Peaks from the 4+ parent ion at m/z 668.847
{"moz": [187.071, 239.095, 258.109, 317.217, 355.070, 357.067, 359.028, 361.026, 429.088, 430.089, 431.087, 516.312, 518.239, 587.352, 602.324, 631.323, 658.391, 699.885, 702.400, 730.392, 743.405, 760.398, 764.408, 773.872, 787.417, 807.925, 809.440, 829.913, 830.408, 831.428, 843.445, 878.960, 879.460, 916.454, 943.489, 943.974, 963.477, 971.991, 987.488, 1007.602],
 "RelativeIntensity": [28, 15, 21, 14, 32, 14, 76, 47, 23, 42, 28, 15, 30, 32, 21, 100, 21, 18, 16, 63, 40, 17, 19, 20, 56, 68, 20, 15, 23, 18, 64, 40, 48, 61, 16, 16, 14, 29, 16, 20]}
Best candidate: RMTELVGEAASEDRIVQEAAAQAVK, firm
Calculated mass: 2671.3599 Da; Share of listed intensity explained: 65%; Bond coverage: 16 of 24; Species: Caulobacter vibrioides
Interpreted peaks:
y3	317.22
y5	516.31
y6	587.35
y7	658.39
y13^2+	699.89
y14^2+	764.41
y15^2+	807.93
y16^2+	843.45
y17^2+	878.96
y19^2+	971.99
b4	518.24
b5	631.32
b6	730.39
b7	787.42
b8	916.45
b9	987.49
b15^2+	829.91
b16^2+	879.46
b17^2+	943.49
y19-NH3^2+	963.48
a6	702.40
internal GE	187.07
internal QE	258.11
b15^2+ isotope	830.41

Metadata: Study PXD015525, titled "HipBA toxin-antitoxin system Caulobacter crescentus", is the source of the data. The specimen is from Caulobacter vibrioides NA1000. Sample conditions: strain: NA1000; material: cells; genotype: wild type; time: exponential phase; medium: PYE; extract: SCX fraction, IMAC phosphopeptide enrichment. The enzyme used for digestion was trypsin. MS instrument: Q Exactive | fragmentation: HCD.